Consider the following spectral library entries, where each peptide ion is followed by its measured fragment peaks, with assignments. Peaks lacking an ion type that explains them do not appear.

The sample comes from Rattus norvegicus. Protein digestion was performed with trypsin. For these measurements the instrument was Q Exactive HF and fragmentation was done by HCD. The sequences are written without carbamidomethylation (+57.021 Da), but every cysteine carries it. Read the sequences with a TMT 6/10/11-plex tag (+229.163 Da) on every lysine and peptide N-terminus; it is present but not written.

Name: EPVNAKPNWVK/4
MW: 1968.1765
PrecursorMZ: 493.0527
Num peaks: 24
102.06 5 E immonium
159.09 15 W immonium
184.11 5 int(PN-CO)
212.10 25 int(PN)
230.17 67 intact tag
359.21 35 b1
376.28 100 y1
398.18 8 int(PNW)
436.76 7 y5++
456.27 24 b2
475.35 39 y2
488.80 5 precursor-NH3++++
505.32 14 y9+++
540.83 8 b6-NH3++
543.35 13 int(NAK)
549.34 84 b6++
555.33 19 b3
654.89 16 b8++
661.43 19 y3
669.38 15 b4
707.94 5 y8++
739.47 6 int(PVNAK)
775.47 7 y4
872.52 18 y5
Confidence: 0.99

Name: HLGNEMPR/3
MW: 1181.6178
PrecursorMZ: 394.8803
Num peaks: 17
102.06 6 E immonium
110.07 100 H immonium
112.09 13 R-NH3 immonium
158.09 12 y1-NH3
175.12 86 y1
184.12 7 b1++
230.17 56 intact tag
255.14 10 y2-NH3
272.17 15 y2
326.19 5 b4++
339.23 9 a1
367.23 43 b1
382.20 4 b5-NH3++
403.21 7 y3
532.25 5 y4
646.30 6 y5
703.32 12 y6
Confidence: 0.99

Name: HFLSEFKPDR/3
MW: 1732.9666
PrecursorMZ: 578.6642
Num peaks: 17
110.07 94 H immonium
112.09 11 R-NH3 immonium
120.08 29 F immonium
158.09 12 y1-NH3
175.12 100 y1
230.17 91 intact tag
367.23 24 b1
370.17 10 y3-NH3
387.20 12 y3
446.27 18 y5++
514.30 13 b2
572.66 9 precursor-H2O+++
674.40 22 b7++
675.39 8 y9-H2O++
684.38 18 y9++
780.43 38 b9++
843.46 12 b5
Confidence: 0.95